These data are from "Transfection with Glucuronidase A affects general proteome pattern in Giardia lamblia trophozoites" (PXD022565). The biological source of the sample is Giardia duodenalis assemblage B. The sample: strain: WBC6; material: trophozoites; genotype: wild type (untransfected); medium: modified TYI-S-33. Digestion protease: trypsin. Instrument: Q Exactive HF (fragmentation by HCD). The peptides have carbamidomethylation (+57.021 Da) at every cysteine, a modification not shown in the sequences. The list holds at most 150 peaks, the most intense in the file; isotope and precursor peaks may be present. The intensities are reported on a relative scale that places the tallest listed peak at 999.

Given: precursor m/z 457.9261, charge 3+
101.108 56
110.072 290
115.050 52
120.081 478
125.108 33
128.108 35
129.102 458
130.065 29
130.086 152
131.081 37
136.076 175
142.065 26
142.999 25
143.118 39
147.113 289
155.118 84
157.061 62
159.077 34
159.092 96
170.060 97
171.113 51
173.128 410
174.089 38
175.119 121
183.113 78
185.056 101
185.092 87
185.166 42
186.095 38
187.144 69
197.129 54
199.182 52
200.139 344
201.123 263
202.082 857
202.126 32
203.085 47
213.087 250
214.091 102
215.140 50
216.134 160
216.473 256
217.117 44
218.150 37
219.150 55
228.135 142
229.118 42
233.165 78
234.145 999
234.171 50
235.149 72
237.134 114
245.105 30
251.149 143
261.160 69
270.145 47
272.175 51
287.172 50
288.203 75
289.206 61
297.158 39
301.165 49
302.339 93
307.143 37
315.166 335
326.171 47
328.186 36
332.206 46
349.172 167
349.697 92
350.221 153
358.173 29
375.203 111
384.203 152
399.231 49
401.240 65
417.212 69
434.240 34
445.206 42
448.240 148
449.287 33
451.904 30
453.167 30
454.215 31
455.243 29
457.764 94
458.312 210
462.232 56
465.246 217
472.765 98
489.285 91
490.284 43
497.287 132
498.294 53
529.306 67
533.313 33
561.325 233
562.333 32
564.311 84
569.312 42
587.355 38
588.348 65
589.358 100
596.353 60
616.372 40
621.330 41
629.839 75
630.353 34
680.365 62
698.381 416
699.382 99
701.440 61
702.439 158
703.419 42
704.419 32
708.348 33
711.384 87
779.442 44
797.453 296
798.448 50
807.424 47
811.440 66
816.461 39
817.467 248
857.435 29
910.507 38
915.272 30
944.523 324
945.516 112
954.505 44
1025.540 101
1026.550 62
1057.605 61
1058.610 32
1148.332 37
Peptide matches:
  ISNLFVHLVDSK	0.99
PTMs: none
Formula: C63H102N16O18
Calculated mass: 1370.7558 Da
Error: +0.5 ppm
Intensity explained: 63%
Bonds covered: 11 of 11
Protein match: Mitogen-activated protein kinase (QR46_1372, A0A132NX52)
Protein's organism: Giardia duodenalis
Assigned peaks: y2+ = 234.145; internal SN = 202.082; imm(F) = 120.081; y1-H2O+ = 129.102; y6+ = 698.381; a2+ = 173.128; internal NL-CO = 200.139; b3+ = 315.166; y8+ = 944.523; y7+ = 797.453; imm(H) = 110.072; y1+ = 147.113; b2+ = 201.123; y5+ = 561.325; internal HLVD = 465.246; y3+ = 349.172; y2-H2O+ = 216.134; internal VHL = 350.221; internal FVH = 384.203; y1-NH3+ = 130.086; y4+ = 448.240; internal HL = 251.149; internal NL = 228.135; internal LFVH = 497.287; internal VH = 237.134; internal NLF = 375.203; y6+ M+1 = 699.382; y8++ = 472.765; y6++ = 349.697; b2-H2O+ = 183.113; internal LF-CO = 233.165; y11++ = 629.839; y2+ M+1 = 235.149; internal LF = 261.160; y9++ = 529.306; b7+ = 811.440; y9+ = 1057.605; imm(K) = 101.108; internal SNLF = 462.232; internal LFVH M+1 = 498.294; a3+ = 287.172; y7++ = 399.231; internal SN M+1 = 203.085; y2-NH3+ = 217.117; y7-H2O+ = 779.442; y11-NH3++ = 621.330; b3-H2O+ = 297.158; internal SN-CO = 174.089; internal LVD = 328.186; internal VHLV = 449.287; y5+ M+1 = 562.333; y9+ M+1 = 1058.610; b2+ M+1 = 202.126